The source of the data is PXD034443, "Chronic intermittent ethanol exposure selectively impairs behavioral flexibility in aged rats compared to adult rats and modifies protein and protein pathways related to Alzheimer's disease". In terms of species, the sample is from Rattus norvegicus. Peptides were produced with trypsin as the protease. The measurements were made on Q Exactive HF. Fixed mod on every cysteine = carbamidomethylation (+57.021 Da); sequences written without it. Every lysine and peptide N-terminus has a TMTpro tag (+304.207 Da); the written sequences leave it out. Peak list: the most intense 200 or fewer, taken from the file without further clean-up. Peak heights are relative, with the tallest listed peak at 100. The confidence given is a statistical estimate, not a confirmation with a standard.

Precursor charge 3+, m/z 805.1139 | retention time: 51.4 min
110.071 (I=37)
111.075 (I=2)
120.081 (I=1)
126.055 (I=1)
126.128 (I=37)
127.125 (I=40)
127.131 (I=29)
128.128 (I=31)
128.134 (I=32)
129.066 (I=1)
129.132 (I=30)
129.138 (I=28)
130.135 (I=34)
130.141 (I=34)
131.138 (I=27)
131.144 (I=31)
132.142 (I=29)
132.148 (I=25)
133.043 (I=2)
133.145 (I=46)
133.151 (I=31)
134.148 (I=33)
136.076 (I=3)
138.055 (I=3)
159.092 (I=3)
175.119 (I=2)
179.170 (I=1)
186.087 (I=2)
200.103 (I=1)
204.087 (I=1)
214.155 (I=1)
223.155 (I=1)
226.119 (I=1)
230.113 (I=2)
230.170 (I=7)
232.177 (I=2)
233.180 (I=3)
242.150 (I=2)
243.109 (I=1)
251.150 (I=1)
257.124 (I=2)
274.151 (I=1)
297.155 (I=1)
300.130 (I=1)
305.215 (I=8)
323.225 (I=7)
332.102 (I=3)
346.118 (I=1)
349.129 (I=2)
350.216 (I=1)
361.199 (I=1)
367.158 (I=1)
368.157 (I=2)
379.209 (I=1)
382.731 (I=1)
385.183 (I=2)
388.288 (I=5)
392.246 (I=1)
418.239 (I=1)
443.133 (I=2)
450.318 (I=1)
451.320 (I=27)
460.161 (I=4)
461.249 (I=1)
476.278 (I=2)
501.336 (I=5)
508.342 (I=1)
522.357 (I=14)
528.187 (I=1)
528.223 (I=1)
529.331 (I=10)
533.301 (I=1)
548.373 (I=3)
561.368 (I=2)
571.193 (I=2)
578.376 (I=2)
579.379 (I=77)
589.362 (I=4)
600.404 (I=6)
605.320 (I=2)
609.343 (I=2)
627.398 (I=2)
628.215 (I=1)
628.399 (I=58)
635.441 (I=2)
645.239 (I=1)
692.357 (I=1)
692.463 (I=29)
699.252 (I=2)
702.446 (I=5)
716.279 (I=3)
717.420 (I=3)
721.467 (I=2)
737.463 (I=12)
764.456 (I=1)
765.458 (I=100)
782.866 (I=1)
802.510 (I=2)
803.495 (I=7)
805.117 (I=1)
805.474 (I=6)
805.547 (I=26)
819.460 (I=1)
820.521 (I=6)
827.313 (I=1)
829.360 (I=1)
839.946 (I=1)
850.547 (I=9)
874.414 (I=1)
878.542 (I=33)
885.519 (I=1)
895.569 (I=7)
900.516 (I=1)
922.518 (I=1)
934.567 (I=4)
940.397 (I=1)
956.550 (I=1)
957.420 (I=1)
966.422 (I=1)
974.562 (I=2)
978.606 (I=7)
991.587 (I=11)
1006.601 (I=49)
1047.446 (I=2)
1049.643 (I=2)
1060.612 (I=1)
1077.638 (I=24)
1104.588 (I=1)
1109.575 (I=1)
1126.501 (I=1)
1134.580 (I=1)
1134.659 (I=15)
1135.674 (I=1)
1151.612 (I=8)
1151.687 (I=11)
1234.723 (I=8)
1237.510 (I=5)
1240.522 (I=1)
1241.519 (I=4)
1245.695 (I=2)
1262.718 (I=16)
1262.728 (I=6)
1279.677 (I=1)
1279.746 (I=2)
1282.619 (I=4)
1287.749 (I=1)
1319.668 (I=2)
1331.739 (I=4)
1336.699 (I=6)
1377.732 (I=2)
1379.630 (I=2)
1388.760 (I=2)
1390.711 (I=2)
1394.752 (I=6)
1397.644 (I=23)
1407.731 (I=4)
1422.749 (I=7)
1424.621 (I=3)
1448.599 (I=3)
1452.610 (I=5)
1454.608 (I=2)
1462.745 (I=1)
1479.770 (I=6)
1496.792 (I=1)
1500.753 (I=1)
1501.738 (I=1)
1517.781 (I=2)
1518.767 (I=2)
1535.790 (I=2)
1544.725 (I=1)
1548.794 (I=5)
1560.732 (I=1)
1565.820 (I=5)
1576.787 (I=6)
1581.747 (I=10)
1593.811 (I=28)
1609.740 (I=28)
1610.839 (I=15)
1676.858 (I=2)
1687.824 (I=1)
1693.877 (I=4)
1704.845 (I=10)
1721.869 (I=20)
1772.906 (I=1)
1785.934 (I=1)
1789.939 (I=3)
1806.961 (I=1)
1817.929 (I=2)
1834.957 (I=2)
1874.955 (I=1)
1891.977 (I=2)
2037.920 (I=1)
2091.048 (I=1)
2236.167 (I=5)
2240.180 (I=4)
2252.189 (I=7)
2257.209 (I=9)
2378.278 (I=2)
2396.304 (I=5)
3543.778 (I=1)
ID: E[-18.0106]IVHIQAGQCGNQIGAK
Assignment confidence: low
Could also be: E[-18.0106]IVHLQAGQCGNQIGAK - low
I/L variants: identical fragment masses.
Interpreted peaks, taking the likeliest candidate: 765.458: b4, 579.379: y3, 628.399: b3, 1006.601: b6, 133.145: tag reporter, 127.125: tag reporter, 110.071: H immonium, 126.128: tag reporter, 130.135: tag reporter, 130.141: tag reporter, 878.542: b5, 134.148: tag reporter, 128.134: tag reporter, 128.128: tag reporter, 131.144: tag reporter, 133.151: tag reporter, 129.132: tag reporter, 127.131: tag reporter, 692.463: y4, 132.142: tag reporter, 129.138: tag reporter, 1593.811: b12, 131.138: tag reporter, 451.320: y1, 132.148: tag reporter, 1077.638: b7, 1721.869: b13, 1262.718: b9, 1134.659: b8, 522.357: y2, 737.463: a4, 991.587: y7, 529.331: b2, 1704.845: b13-NH3, 850.547: a5, 305.215: tag ion, 1234.723: a9, 1151.612: y8, 1422.749: b10, 803.495: y5-NH3, 978.606: a6, 1576.787: b12-NH3, 1336.699: y10, 1479.770: b11, 820.521: y5, 600.404: a3, 1394.752: a10, 1565.820: a12, 501.336: a2, 934.567: y6, 1407.731: y11, 1693.877: a13, 460.161: int QCGN, 332.102: int CGN, 1319.668: y10-NH3, 1817.929: b14-NH3, 257.124: int QAG, 242.150: int IQ, 1049.643: a7, 974.562: y7-NH3, 1390.711: y11-NH3, 1535.790: y12, 1518.767: y12-NH3, 1834.957: b14, 1245.695: b9-NH3, 561.368: y3-H2O, 1891.977: b15, 133.043: C(cam) immonium, 111.075: H immonium M+1, 186.087: int GQ, 385.183: int QAGQ, 243.109: int NQ, 223.155: int HI-CO, 805.117: p+++, 251.150: int HI, 129.066: int AG, 1785.934: y14, 1874.955: b15-NH3, 200.103: int QA, 346.118: int GQC, 1060.612: b7-NH3, 379.209: int HIQ, 1806.961: a14, 214.155: int IQ-CO, 1279.677: y9, 1134.580: y8-NH3, 350.216: int IVH, 1462.745: b11-NH3, 300.130: int GNQ